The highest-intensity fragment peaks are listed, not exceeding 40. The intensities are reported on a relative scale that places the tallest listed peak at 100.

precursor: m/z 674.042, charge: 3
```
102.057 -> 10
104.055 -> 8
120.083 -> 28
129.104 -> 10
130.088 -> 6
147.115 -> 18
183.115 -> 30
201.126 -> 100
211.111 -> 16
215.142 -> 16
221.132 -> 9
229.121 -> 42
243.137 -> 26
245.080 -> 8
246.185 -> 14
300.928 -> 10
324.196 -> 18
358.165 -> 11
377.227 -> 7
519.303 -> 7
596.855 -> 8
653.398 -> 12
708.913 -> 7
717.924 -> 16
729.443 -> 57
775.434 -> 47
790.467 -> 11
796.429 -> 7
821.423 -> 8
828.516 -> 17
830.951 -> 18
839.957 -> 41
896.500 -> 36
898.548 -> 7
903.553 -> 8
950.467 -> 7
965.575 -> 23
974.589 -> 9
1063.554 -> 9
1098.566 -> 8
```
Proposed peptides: {"EVLEDELNLHVPIAAMVK": "very strong, 99%"}
Mods: none
Elemental formula: C90H150N22O28S
Matched intensity: 80%
Bonds covered: 13 of 17
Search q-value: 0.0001
Observed mass: 2019.104 Da
Residues whose order the peaks leave open: E1-V2, N8-L9, P12-I13
Matched peaks: 147.115 -> y1, 246.185 -> y2, 377.227 -> y3, 519.303 -> y5, 729.443 -> y7, 828.516 -> y8, 965.575 -> y9, 596.855 -> y11++, 653.398 -> y12++, 717.924 -> y13++, 775.434 -> y14++, 839.957 -> y15++, 896.500 -> y16++, 229.121 -> b2, 129.104 -> y1-H2O, 130.088 -> y1-NH3, 708.913 -> y13-H2O++, 830.951 -> y15-H2O++, 211.111 -> b2-H2O, 324.196 -> b3-H2O, 102.057 -> a1, 201.126 -> a2, 215.142 -> LE-CO internal, 243.137 -> LE internal, 245.080 -> ED internal, 358.165 -> LED internal, 104.055 -> imm. M

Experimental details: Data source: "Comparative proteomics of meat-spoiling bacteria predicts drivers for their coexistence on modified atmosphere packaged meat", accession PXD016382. Sample details: material: bacterial cells; medium: meat simulation medium; time: exponential growth phase. Proteins were proteolysed with trypsin. Data were collected with HCD fragmentation on Q Exactive HF-X.